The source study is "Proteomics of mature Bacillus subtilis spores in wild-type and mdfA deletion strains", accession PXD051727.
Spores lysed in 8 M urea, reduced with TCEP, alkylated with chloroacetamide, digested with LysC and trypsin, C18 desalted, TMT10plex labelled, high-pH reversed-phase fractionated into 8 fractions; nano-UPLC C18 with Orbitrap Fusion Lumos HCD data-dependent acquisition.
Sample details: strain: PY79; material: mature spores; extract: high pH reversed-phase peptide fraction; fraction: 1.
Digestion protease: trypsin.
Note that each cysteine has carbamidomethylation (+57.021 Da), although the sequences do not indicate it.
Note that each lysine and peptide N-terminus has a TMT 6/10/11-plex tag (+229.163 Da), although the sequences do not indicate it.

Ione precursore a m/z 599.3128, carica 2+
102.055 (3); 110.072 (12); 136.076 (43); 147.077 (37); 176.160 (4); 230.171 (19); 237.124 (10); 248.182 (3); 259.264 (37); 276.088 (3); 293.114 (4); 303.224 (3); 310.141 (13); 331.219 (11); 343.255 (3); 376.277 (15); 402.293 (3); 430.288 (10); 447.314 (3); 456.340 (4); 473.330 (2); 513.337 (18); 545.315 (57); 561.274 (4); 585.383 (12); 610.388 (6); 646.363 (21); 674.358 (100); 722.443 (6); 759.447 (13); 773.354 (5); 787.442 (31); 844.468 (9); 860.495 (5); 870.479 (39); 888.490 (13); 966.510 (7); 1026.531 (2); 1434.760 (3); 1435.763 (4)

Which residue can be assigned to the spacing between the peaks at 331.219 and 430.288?
Between the peaks lies a gap of 99.069, matching valine (V), for which the residue mass is 99.068.

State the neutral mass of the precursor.
The expression (m/z − 1.00728) × 2 evaluates to 1196.611 Da.

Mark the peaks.
y1 +Q (147.077); y2 +Y (310.141); b1 +T (331.219); b2 +V (430.288); b3 +D (545.315); b4 +E (674.358); b5 +I (787.442); b6 +T (888.490); y2-NH3 (293.114); b6-H2O (870.479); a1 (303.224); a2 (402.293); a4 (646.363); a5 (759.447); a6 (860.495); Imm-E (102.055); Imm-Y (136.076); cleaved tag (230.171)

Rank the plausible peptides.
* TVDEITYQ (prob. 0.99)